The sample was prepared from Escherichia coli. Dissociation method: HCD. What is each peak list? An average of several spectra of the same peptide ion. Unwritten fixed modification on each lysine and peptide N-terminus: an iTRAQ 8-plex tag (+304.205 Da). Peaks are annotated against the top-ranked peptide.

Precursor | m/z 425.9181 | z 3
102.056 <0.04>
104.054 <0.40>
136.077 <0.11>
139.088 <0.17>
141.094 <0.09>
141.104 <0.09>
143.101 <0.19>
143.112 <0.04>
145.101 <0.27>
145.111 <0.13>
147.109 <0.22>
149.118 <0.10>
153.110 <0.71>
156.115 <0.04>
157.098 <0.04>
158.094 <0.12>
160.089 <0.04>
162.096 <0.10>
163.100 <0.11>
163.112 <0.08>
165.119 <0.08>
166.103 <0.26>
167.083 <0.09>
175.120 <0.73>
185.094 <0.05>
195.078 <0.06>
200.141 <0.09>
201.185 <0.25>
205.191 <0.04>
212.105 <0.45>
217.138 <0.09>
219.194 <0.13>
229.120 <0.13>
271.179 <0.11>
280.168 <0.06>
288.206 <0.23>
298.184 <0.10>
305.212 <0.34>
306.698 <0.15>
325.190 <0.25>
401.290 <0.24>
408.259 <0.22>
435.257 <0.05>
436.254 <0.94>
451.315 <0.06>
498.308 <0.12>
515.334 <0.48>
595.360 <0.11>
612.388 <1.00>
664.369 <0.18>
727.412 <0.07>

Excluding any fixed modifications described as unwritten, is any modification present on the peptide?
No modification to report.

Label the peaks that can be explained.
imm M: 104.054
y1-NH3: 158.094
y1: 175.120
internal PN: 212.105
internal LD: 229.120
y2-NH3: 271.179
y2: 288.206
y5-NH3^2: 298.184
tag ion: 305.212
y5^2: 306.698
internal PNL: 325.190
y3: 401.290
a1: 408.259
b1: 436.254
y4-NH3: 498.308
y4: 515.334
y5-NH3: 595.360
y5: 612.388
b3: 664.369
y6: 727.412

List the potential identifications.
{"MLDPNLLR": "99%"}

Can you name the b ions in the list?
b1 and b3.

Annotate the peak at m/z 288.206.
That's y2 at m/z 288.206, in other words the last 2 residues (LR), charge 1+.